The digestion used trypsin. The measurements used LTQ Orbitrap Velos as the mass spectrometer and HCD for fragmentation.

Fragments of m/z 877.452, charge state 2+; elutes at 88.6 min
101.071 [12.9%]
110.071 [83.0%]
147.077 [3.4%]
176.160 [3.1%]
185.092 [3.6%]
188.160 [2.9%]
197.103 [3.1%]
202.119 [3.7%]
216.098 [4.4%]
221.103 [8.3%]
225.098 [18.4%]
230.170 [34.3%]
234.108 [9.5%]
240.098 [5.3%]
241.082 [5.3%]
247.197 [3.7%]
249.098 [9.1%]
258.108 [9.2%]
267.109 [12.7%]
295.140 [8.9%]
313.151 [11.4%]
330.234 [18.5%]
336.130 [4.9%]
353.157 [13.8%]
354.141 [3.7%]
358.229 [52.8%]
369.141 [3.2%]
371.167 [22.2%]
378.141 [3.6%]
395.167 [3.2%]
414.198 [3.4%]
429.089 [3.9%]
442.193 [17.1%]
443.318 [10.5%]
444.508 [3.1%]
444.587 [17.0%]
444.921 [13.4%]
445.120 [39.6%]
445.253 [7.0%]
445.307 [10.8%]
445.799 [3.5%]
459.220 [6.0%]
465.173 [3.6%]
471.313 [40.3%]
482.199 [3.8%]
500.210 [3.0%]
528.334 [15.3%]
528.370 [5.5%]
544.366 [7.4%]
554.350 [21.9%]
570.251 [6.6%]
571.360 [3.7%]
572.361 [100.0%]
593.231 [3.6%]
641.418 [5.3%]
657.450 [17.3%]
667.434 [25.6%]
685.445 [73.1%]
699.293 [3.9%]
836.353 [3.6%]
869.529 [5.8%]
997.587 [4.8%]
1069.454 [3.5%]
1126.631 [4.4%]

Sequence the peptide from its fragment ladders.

The precursor sits at m/z 877.452 with charge 2+, so the neutral mass is 1752.889 Da.

Beginning at water plus a proton (19.018), read the y ions from the C-terminus:
y1 147.077: +128.059 = Q
y2 234.108: +87.031 = S
y3 371.167: +137.059 = H
y4 500.210: +129.043 = E
y? 1069.454: +569.244 = an open gap
The whole peptide (MH+) lies 684.44 above the last y ion, matching an open gap

b series, reading in from the N-terminus, initial value a proton (1.007):
b1 358.229: +357.222 = Q with the terminal +229.16
b2 471.313: +113.084 = L/I
b3 572.361: +101.048 = T
b4 685.445: +113.084 = L/I
b6 869.529: +184.084 = perhaps P + S (order unknown)
b7 997.587: +128.058 = Q
b8 1126.631: +129.044 = E

The complement of y 500.210 lies 128.06 from b 1126.631: Q

From these steps alone: [TMT6plex]-QLTL<gap 184.084>QEQEHSQ. L is written for L/I.

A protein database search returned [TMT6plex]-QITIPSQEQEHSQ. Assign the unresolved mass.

The gap of 184.084 is PS, calculated 184.085.
Total: 1752.885 Da calculated, 1752.889 Da from the precursor.

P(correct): 99%
Matched peaks: 101.071 is Imm-Q, 110.071 is Imm-H, 147.077 is y1, 185.092 is PS internal, 197.103 is HS-CO internal, 216.098 is y2-H2O, 225.098 is HS internal, 230.170 is tag ion, 234.108 is y2, 240.098 is QE-H2O internal, 249.098 is EH-H2O internal, 258.108 is QE internal, 267.109 is EH internal, 295.140 is PSQ-H2O internal, 313.151 is PSQ internal, 330.234 is a1, 353.157 is y3-H2O, 354.141 is y3-NH3, 358.229 is b1, 371.167 is y3, 395.167 is QEH internal, 442.193 is PSQE internal, 443.318 is a2, 471.313 is b2, 482.199 is y4-H2O, 500.210 is y4, 544.366 is a3, 554.350 is b3-H2O, 570.251 is PSQEQ internal, 572.361 is b3, 657.450 is a4, 667.434 is b4-H2O, 685.445 is b4, 699.293 is PSQEQE internal, 869.529 is b6, 997.587 is b7, 1069.454 is y9, 1126.631 is b8